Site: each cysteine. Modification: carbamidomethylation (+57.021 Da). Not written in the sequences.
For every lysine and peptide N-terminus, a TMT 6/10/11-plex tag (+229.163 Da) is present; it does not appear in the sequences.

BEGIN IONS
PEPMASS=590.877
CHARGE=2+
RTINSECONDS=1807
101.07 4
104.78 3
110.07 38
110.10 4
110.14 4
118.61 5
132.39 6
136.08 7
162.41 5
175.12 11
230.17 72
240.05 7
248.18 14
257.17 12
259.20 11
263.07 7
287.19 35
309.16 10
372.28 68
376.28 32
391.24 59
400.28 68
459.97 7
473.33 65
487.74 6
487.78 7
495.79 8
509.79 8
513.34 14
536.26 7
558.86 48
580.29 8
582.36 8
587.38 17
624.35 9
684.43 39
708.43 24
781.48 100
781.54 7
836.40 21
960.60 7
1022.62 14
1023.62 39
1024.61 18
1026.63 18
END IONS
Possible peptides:
  GLPPNPK: very strong, 99%
Modifications: only the fixed ones
Chemical formula: C49[13C]8H95N11[15N]2O13
Intensity explained: 62%
Bonds covered: 6 of 6
Protein: NADH dehydrogenase [ubiquinone] flavoprotein 3, mitochondrial (NDUFV3, A0ABI7ZLT0)
Organism: Felis catus
Neutral mass: 1179.739 Da
Stretches of unproven order: none
What each peak is: y1 = 376.28, y2 = 473.33, y3 = 587.38, y4 = 684.43, y5 = 781.48, y5 2+ = 391.24, b1 = 287.19, b2 = 400.28, b5 = 708.43, a1 = 259.20, a2 = 372.28, p-NH3 2+ = 582.36, int(PPN) = 309.16, cleaved tag = 230.17

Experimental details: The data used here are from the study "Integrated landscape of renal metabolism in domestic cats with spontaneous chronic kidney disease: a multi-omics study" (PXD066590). Sample: Felis catus. Sample conditions: material: kidney medulla. The digesting enzyme was trypsin. Measurements were performed with Orbitrap Fusion Lumos as the instrument.